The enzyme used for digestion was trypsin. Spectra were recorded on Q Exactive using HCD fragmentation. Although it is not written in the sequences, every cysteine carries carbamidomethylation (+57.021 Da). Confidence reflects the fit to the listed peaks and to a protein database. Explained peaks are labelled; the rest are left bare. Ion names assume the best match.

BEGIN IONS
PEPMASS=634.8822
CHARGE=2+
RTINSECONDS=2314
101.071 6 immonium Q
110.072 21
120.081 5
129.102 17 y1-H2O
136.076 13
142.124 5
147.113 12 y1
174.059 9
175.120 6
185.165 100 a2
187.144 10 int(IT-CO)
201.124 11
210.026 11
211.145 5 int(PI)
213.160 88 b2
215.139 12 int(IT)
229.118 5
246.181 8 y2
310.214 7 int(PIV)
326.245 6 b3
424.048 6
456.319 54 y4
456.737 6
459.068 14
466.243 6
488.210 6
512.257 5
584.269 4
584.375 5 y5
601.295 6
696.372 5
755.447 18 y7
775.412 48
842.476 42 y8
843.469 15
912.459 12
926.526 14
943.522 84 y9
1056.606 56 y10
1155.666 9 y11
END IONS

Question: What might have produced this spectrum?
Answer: {"IVITSGNQPIVK": "99%"}

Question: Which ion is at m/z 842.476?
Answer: m/z 842.476 = y8; the last 8 residues (SGNQPIVK), charge 1+.

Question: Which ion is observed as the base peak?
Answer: The ion at m/z 185.165 is a2, corresponding to the first 2 residues (IV), charge 1+, minus CO.

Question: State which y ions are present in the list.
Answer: y1, y2, y4, y5, y7, y8, y9, y10 and y11.

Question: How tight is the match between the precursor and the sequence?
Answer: Calc. m/z 634.8823, error -0.1 ppm.